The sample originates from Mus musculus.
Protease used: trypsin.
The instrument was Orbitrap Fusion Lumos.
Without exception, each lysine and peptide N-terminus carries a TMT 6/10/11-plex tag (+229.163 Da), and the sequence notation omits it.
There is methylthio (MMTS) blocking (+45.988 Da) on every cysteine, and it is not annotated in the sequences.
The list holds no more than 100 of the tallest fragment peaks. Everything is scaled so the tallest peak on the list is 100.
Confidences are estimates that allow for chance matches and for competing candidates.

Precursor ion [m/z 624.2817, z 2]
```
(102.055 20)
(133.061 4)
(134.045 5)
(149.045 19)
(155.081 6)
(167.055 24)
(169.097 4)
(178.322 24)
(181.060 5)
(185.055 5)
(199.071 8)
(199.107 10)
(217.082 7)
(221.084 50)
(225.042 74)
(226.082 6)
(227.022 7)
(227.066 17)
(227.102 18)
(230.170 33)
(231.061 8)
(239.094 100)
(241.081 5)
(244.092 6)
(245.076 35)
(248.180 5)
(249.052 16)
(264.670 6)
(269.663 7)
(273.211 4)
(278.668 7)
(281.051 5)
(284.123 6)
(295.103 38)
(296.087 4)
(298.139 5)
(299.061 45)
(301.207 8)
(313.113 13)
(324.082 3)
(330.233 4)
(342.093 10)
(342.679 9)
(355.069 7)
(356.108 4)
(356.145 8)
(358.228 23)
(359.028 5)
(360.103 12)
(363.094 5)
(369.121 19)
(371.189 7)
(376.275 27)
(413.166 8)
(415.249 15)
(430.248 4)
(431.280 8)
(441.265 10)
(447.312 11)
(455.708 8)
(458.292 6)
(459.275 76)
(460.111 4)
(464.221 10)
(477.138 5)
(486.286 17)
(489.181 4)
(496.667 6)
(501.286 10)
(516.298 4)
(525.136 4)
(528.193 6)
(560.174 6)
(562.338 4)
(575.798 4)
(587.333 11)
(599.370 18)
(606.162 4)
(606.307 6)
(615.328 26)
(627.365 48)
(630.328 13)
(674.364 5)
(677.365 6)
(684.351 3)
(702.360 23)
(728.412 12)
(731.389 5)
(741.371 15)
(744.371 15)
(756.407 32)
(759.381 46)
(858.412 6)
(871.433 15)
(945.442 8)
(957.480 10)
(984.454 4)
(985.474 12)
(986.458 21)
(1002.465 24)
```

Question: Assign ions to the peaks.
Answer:
m/z 134.045: y1
m/z 489.181: y4
m/z 301.207: b1
m/z 358.228: b2
m/z 415.249: b3
m/z 486.286: b4
m/z 615.328: b5
m/z 702.360: b6
m/z 759.381: b7
m/z 985.474: b9
m/z 245.076: y2-H2O
m/z 528.193: y5-H2O
m/z 684.351: b6-H2O
m/z 741.371: b7-H2O
m/z 273.211: a1
m/z 330.233: a2
m/z 458.292: a4
m/z 587.333: a5
m/z 674.364: a6
m/z 731.389: a7
m/z 957.480: a9
m/z 102.055: Imm-E
m/z 230.170: cleaved tag

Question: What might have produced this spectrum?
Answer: AGGAESGPEED (confident, 99%)

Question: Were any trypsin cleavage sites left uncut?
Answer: No, none.

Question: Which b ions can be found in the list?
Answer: b1, b2, b3, b4, b5, b6, b7 and b9.

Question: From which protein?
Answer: Synaptopodin 2-like protein (Synpo2l, Q8BWB1), residues 662 to 672.